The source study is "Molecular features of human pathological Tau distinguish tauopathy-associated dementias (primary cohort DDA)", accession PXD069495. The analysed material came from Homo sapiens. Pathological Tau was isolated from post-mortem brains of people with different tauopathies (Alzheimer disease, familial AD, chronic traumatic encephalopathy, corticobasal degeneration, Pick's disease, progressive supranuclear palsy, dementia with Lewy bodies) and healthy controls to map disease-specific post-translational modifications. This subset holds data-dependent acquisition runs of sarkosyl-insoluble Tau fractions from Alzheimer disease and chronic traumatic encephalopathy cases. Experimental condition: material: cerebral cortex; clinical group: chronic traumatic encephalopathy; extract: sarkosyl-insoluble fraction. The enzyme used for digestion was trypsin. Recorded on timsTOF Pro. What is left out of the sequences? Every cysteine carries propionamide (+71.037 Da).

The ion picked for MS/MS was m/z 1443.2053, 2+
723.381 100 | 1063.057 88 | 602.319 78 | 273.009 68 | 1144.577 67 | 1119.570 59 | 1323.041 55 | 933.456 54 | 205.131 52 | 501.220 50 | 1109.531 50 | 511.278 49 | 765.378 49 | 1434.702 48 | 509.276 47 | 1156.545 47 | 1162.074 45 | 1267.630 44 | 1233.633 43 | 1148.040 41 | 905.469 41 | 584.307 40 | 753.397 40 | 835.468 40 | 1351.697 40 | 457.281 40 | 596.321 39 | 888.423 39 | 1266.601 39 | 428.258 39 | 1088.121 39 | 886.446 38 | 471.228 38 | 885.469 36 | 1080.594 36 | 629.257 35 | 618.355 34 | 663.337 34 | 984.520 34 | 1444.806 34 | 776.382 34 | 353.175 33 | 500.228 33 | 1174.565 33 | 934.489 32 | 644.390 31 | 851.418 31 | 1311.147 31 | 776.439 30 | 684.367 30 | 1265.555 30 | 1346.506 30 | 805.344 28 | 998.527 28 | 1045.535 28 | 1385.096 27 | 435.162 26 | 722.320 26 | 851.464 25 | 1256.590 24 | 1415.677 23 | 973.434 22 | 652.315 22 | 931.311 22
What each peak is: {"457.281": "b4", "509.276": "y4", "753.397": "b8-H2O", "835.468": "y7", "886.446": "b9", "1256.590": "b12", "1351.697": "b13-H2O", "1434.702": "prec-NH3²⁺"}
Sequence: MLIVADGAN[Deamidated]PWSISSCDAFLNVFQSK
Conf.: tentative, 50%
Also possible: MLIVADGANPWSISSCDAFLNVFQSK via the M+1 peak (doubtful, 5%)
Observed mass: 2884.396 Da